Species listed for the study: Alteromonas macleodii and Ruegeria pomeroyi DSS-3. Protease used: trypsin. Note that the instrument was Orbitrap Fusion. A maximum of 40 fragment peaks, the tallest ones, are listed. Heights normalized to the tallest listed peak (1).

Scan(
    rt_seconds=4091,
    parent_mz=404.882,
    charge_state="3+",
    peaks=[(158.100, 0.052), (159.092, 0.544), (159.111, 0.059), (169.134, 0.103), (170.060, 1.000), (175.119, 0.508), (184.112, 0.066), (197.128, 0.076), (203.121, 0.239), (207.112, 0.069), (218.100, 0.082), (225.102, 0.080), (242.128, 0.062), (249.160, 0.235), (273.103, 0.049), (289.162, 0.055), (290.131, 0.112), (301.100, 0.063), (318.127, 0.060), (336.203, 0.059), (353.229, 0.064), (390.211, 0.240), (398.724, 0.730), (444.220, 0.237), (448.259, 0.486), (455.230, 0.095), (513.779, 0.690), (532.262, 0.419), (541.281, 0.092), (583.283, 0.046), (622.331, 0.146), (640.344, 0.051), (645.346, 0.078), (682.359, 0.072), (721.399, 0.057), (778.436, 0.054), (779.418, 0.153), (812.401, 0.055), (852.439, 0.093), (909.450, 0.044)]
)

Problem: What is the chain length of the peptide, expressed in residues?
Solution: A total of 10 residues.

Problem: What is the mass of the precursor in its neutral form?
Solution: 1211.624 Da, which is the difference m/z − 1.00728 multiplied by 3.

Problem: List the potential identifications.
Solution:
#1 WMVPVRPGDR (very strong)

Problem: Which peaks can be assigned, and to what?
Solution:
159.092 → imm W
169.134 → internal VP-CO
175.119 → y1
197.128 → internal VP
290.131 → a2
318.127 → b2
353.229 → internal PVR
390.211 → y7-NH3²⁺
398.724 → y7²⁺
444.220 → y4
448.259 → y8²⁺
513.779 → y9²⁺
622.331 → internal PVRPGD
682.359 → y6-NH3
778.436 → y7-H2O
779.418 → y7-NH3

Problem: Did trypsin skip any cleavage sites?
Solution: Missed sites: 0.

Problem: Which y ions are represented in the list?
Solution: y1, y4, y7, y8 and y9.

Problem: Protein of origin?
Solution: MaoC domain protein (SPO0814, Q5LV88, Ruegeria pomeroyi), residues 89 to 98.